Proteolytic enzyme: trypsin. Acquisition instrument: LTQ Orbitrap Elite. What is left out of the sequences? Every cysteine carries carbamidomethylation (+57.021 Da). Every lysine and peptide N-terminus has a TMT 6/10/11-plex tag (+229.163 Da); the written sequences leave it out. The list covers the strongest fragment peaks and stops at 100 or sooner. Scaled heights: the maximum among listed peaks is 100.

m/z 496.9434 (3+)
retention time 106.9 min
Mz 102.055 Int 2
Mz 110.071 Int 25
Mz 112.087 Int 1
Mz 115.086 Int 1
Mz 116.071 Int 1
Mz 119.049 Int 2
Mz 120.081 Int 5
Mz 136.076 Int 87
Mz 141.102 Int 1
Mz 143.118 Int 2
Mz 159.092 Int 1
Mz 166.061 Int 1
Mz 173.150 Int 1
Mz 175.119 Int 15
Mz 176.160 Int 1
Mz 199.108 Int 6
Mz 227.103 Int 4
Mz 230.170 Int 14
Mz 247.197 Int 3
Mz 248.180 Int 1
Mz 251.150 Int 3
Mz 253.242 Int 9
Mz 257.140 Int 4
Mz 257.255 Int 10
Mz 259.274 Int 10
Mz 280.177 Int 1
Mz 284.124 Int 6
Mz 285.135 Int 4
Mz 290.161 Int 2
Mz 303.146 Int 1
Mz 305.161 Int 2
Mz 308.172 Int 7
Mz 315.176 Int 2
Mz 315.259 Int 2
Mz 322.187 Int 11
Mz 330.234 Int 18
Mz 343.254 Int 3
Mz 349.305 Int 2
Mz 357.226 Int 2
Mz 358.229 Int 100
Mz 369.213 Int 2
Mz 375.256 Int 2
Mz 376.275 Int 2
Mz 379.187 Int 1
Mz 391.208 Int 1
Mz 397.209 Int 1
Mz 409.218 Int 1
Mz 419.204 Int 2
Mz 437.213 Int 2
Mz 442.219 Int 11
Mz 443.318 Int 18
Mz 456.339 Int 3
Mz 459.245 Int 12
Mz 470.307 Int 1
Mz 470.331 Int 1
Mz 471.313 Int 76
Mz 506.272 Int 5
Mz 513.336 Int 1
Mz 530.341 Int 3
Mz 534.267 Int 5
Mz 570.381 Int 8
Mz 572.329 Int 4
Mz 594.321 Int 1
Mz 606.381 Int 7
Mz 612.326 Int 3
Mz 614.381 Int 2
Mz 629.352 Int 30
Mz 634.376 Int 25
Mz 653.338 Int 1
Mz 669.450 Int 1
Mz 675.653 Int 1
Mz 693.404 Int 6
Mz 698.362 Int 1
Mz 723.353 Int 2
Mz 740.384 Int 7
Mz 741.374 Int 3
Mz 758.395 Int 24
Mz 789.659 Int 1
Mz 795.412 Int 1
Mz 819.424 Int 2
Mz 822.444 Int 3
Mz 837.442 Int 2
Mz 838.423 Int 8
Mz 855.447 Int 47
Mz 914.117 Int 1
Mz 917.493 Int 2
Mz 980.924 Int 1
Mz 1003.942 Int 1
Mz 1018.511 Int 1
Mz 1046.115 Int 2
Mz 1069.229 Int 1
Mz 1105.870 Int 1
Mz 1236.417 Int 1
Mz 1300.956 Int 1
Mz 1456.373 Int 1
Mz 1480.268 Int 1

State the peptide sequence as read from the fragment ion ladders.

Precursor m/z 496.9434, charge 3+, neutral mass 1487.808 Da.

From a start of water plus a proton (19.018), the y ions read from the C-terminal end:
y1 175.119: +156.101 = R
y2 322.187: +147.068 = F
y3 459.245: +137.058 = H
y4 572.329: +113.084 = L/I
y5 629.352: +57.023 = G
y6 758.395: +129.043 = E
y7 855.447: +97.052 = P
y8 1018.511: +163.064 = Y
Mass difference, last y ion to MH+: 470.30 = a gap that could be L/I + Q, after taking off the terminal +229.16

Take a proton (1.007) as the start and read the b series from the N-terminus:
b1 358.229: +357.222 = Q with the terminal +229.16
b2 471.313: +113.084 = L/I
b3 634.376: +163.063 = Y
b ion 917.493: +283.117 = a gap that could be P + W

QIYPEGLHFR matches; calculated mass 1487.809 Da. Telling L from I takes more than these masses.

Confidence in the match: very high, 99%
Peak assignments:
175.12: y1
322.19: y2
459.25: y3
572.33: y4
629.35: y5
315.18: y5++
758.40: y6
855.45: y7
1018.51: y8
358.23: b1
471.31: b2
634.38: b3
917.49: b6
305.16: y2-NH3
442.22: y3-NH3
612.33: y5-NH3
740.38: y6-H2O
741.37: y6-NH3
837.44: y7-H2O
838.42: y7-NH3
330.23: a1
443.32: a2
606.38: a3
199.11: internal-PE-CO
227.10: internal-PE
251.15: internal-LH
257.14: internal-HF-CO
284.12: internal-PEG
285.14: internal-HF
308.17: internal-GLH
397.21: internal-PEGL
437.21: internal-EGLH
534.27: internal-PEGLH
102.06: immonium E
110.07: immonium H
112.09: immonium R-NH3
120.08: immonium F
136.08: immonium Y
230.17: tag ion